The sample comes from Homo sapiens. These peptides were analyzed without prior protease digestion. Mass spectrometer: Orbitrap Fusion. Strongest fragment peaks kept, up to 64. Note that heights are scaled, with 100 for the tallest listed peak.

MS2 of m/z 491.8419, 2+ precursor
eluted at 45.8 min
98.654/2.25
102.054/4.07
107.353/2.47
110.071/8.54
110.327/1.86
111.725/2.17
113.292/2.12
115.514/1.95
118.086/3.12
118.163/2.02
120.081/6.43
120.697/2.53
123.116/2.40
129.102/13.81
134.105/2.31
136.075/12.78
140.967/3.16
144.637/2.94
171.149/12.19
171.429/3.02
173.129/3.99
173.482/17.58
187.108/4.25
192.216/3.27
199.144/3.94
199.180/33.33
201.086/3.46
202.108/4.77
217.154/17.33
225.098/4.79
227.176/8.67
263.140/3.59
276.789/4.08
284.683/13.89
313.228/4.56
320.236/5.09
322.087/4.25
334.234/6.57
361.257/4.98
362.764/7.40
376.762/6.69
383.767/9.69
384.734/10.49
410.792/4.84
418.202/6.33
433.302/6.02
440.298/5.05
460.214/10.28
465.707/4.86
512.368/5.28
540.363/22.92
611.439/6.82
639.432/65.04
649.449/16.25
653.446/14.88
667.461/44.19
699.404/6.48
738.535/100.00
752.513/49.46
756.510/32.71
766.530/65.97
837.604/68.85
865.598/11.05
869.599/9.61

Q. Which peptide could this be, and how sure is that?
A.
* LLGRKVVVV (confidence 99%)

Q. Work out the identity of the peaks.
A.
y1: 118.086
y2-18: 199.144
a2: 199.180
y2: 217.154
b2: 227.176
b6^2+: 334.234
b7^2+: 383.767
b8^2+: 433.302
b4: 440.298
b6-18: 649.449
b6: 667.461
a7: 738.535
y7: 756.510
b7: 766.530
a8: 837.604
b8: 865.598
y8: 869.599